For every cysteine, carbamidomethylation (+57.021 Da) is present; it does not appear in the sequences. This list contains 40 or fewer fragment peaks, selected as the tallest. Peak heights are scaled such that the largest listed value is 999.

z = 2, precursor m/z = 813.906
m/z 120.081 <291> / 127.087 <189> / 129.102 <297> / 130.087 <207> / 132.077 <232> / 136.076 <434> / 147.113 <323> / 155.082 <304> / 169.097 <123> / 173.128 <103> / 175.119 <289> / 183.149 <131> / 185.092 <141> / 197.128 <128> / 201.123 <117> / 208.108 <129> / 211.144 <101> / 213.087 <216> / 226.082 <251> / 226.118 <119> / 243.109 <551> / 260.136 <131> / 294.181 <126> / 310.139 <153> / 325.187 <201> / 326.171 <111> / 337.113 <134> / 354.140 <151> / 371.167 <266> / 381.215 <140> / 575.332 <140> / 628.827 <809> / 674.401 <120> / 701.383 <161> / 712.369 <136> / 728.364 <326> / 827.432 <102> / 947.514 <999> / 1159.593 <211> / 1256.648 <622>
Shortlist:
1. NQQPPDPNGILFMR | 90%
PTMs: none
Molecular formula: C71H111N21O21S
Calculated mass: 1625.7984 Da
Bond coverage: 5 of 13
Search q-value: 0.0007
Source protein: SH3 domain-containing protein (eps-8, A0A4V6M3U0)
Species: Caenorhabditis elegans
Peak labels:
y1	175.119
y8	947.514
y10	1159.593
y11	1256.648
y11^2	628.827
b2	243.109
b3	371.167
b2-NH3	226.082
b3-NH3	354.140
internal PD-CO	185.092
internal PD	213.087
internal QP	226.118
internal PPD	310.139
Imm-F	120.081

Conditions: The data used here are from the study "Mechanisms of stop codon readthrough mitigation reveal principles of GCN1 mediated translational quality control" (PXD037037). The study's record names Caenorhabditis elegans and Homo sapiens. Protease used: trypsin. Instrument = Q Exactive HF; fragmentation = HCD.